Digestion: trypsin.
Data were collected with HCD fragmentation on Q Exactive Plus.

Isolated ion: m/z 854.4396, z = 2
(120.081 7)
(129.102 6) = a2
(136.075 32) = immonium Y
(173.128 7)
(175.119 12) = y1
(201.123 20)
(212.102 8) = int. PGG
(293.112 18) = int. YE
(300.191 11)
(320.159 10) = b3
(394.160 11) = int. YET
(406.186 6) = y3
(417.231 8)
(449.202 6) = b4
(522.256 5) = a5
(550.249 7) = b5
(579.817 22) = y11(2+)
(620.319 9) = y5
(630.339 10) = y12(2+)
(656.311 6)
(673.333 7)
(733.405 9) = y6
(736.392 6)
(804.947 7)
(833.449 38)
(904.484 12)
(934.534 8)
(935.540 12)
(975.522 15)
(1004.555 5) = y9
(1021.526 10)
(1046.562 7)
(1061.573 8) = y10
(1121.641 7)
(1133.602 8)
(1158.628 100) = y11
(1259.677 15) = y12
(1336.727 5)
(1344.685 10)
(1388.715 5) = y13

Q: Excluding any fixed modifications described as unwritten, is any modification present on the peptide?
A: Affirmative: carbamidomethylation on C15.

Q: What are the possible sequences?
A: GVYETPGGTILTLAC(cam)R
Chance of being right: 99%